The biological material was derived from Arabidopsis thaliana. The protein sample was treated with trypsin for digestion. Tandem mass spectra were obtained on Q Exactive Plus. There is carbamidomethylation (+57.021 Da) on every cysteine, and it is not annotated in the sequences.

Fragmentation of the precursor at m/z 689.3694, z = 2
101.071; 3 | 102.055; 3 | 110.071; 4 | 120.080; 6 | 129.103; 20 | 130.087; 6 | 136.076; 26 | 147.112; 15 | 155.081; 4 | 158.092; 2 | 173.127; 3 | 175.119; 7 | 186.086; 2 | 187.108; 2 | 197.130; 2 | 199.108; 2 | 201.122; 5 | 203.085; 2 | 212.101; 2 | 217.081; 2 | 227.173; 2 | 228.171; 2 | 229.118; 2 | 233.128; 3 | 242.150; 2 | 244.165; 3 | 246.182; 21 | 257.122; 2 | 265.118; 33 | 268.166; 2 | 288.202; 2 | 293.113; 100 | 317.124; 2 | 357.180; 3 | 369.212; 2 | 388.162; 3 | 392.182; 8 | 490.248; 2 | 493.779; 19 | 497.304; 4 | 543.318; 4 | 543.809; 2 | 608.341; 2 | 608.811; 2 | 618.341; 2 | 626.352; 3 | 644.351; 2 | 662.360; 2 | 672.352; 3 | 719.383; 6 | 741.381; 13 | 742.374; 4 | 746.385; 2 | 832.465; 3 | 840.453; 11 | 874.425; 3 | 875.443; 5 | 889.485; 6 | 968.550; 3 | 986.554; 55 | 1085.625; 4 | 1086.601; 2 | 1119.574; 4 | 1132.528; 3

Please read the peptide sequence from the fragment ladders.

For the precursor at m/z 689.3694 in charge state 2+, the neutral mass is 1376.724 Da.

For the y series, read from the C-terminus and start from water plus a proton (19.018):
y1 147.112: +128.094 = K
y2 246.182: +99.070 = V
y4 490.248: +244.066 = possibly D + E
y5 618.341: +128.093 = K
y6 719.383: +101.042 = T
y7 832.465: +113.082 = L/I
y8 889.485: +57.020 = G
y9 986.554: +97.069 = P
y10 1085.625: +99.071 = V
Remainder from the last y ion to MH+: 292.11 = possibly E + Y

b-ion ladder, read starting at the N-terminus, from a single proton (1.007):
b2 293.113: +292.106 = possibly E + Y
b3 392.182: +99.069 = V

Combined: <gap 292.106>VPGLTK<gap 244.066>VK. These steps give only the mass of each gap. Mass does not tell L from I, so L stands for either.

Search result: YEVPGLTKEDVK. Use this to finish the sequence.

Gap 292.106 -> YE (292.106)
Gap 244.066 -> ED (244.070)
Whole peptide: calculated 1376.719 Da, measured 1376.724.

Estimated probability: 99%
Peak labels: 147.112: y1, 246.182: y2, 490.248: y4, 618.341: y5, 719.383: y6, 832.465: y7, 889.485: y8, 986.554: y9, 493.779: y9 2+, 1085.625: y10, 543.318: y10 2+, 293.113: b2, 392.182: b3, 129.103: y1-H2O, 130.087: y1-NH3, 228.171: y2-H2O, 968.550: y9-H2O, 742.374: b7-H2O, 265.118: a2, 155.081: internal-PG, 197.130: internal-VP, 201.122: internal-EV-CO, 229.118: internal-EV, 268.166: internal-PGL, 369.212: internal-PGLT, 497.304: internal-PGLTK, 626.352: internal-PGLTKE, 102.055: imm(E), 136.076: imm(Y)